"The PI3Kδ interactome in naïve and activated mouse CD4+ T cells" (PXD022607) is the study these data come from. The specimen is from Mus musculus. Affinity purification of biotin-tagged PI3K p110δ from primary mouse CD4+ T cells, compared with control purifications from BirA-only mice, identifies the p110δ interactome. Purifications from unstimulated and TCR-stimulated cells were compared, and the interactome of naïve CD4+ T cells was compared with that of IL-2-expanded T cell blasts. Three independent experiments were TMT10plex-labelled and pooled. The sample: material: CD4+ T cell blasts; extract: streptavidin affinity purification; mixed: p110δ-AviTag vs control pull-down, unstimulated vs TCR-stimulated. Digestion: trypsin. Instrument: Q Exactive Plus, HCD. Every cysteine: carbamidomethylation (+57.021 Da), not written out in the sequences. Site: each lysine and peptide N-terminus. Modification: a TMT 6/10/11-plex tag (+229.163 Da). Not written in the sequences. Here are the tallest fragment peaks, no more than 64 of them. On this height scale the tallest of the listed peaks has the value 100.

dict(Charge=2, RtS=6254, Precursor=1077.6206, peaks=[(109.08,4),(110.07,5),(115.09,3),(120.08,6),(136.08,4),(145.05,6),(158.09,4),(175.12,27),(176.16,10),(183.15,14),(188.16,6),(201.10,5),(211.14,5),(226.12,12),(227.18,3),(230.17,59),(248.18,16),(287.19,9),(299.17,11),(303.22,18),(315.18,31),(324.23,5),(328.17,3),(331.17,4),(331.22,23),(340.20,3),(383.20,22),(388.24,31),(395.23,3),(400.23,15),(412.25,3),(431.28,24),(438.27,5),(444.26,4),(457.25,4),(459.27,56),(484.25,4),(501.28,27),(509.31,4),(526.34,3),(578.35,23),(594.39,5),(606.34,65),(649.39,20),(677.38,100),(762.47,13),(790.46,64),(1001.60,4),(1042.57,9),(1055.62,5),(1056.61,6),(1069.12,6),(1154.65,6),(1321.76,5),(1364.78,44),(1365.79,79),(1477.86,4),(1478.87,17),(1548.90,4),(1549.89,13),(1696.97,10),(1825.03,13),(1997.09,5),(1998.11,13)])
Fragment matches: 175.12 -> y1 +R, 400.23 -> y3 +PQ, 501.28 -> y4 +T, 1154.65 -> y10, 1364.78 -> y12 +PI, 1477.86 -> y13 +L, 1548.90 -> y14 +A, 331.22 -> b1 +T, 388.24 -> b2 +G, 459.27 -> b3 +A, 606.34 -> b4 +F, 677.38 -> b5 +A, 790.46 -> b6 +L, 158.09 -> y1-NH3, 383.20 -> y3-NH3, 484.25 -> y4-NH3, 303.22 -> a1, 431.28 -> a3, 578.35 -> a4, 649.39 -> a5, 762.47 -> a6, 1069.12 -> precursor-NH3++, 183.15 -> LP-CO internal, 211.14 -> LP internal, 226.12 -> PQ internal, 227.18 -> IL internal, 299.17 -> LNA internal, 324.23 -> LPI internal, 412.25 -> ILNA internal, 438.27 -> PILN internal, 120.08 -> immonium F, 230.17 -> whole tag
Peptide: TGAFALPILNALLETPQR
Confidence: 0.99
Alternative assignments: none
Mods: only the fixed ones
Calculated monoisotopic mass: 2153.2411 Da
Intensity explained: 70%
Protein match: Probable ATP-dependent RNA helicase DDX47 (Ddx47, Q9CWX9)
Protein positions: 75-92
Protein's organism: Mus musculus
Precursor neutral mass: 2153.227 Da
Residues the ladder does not order: P7-I8, L9-E14, P16-Q17